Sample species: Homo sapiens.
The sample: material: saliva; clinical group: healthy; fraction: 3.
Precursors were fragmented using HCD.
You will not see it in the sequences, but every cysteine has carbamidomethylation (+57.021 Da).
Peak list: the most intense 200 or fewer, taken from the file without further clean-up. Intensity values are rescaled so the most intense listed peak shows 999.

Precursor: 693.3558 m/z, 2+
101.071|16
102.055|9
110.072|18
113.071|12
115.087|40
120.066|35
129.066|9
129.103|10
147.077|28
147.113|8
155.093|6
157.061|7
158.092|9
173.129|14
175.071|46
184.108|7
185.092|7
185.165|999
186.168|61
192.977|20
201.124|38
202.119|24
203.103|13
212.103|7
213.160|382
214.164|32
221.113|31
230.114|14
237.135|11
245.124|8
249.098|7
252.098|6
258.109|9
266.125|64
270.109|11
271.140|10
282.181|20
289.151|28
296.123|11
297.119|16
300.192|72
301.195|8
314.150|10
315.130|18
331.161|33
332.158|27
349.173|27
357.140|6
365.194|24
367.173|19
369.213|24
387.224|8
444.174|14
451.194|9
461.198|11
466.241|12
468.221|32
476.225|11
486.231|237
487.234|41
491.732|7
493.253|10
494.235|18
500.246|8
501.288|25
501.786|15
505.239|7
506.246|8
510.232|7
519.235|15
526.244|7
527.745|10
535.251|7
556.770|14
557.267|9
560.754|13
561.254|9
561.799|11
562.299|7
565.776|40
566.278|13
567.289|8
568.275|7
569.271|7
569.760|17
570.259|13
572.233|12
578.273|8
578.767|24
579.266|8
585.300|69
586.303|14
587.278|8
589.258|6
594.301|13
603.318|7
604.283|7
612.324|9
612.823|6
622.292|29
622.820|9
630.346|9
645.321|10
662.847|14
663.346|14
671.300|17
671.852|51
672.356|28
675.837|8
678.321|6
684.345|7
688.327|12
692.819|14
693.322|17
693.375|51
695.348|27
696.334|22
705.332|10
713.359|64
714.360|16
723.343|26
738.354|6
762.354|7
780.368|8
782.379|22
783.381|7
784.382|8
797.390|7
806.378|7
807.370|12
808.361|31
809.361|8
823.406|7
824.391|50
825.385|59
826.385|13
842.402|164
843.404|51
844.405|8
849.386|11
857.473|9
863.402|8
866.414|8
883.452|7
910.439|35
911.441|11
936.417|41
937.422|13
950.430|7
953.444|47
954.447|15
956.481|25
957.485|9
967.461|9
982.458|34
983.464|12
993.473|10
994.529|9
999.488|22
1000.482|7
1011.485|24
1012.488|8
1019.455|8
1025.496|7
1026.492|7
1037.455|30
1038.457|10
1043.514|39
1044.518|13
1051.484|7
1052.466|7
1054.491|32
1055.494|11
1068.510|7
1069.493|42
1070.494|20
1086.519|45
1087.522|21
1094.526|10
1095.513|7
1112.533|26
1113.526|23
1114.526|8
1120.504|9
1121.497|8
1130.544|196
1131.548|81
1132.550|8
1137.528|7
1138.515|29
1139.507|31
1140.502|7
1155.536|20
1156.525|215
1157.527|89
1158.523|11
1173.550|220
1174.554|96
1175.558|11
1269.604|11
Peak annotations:
mz,ion
120.07,y1
221.11,y2
349.17,y3
486.23,y4
585.30,y5
713.36,y6
842.40,y7
999.49,y8
500.25,y8^2+
1086.52,y9
1173.55,y10
587.28,y10^2+
213.16,b2
300.19,b3
387.22,b4
102.06,y1-18
203.10,y2-18
331.16,y3-18
468.22,y4-18
567.29,y5-18
568.28,y5-17
695.35,y6-18
696.33,y6-17
824.39,y7-18
982.46,y8-17
491.73,y8-17^2+
1068.51,y9-18
1069.49,y9-17
535.25,y9-17^2+
1155.54,y10-18
1156.53,y10-17
578.27,y10-18^2+
578.77,y10-17^2+
1269.60,y11-17
282.18,b3-18
369.21,b4-18
784.38,b7-17
883.45,b8-17
185.17,a2
684.35,precursor-18^2+
147.08,SS-28 internal
157.06,SS-18 internal
173.13,IS-28 internal
175.07,SS internal
201.12,IS internal
202.12,QT-28 internal
212.10,QT-18 internal
230.11,QT internal
237.14,VH internal
245.12,SR(cit) internal
258.11,EQ internal
266.13,HQ internal
332.16,SSR(cit) internal
365.19,QVH internal
367.17,HQT internal
461.20,SSR(cit)E internal
466.24,VHQT internal
493.25,QVHQ internal
494.24,EQVH internal
101.07,imm. Q
110.07,imm. H
186.17,a2 13C
214.16,b2 13C
301.20,b3 13C
487.23,y4 13C
579.27,y10-17^2+ 13C
586.30,y5 13C
714.36,y6 13C
843.40,y7 13C
844.41,y7 13C2
983.46,y8-17 13C
1000.48,y8 13C
1070.49,y9-17 13C
1087.52,y9 13C
1157.53,y10-17 13C
1158.52,y10-17 13C2
1174.55,y10 13C
1175.56,y10 13C2
Candidates:
1. VISSR(cit)EQVHQTT [very strong]
Elemental formula: C57H96N18O22
Calculated monoisotopic mass: 1384.6947 Da
Error: +1.7 ppm
Matched intensity: 66%
Protein: Keratin, type I cytoskeletal 17 (KRT17, Q04695)
Species: Homo sapiens
Measured neutral mass: 1384.697 Da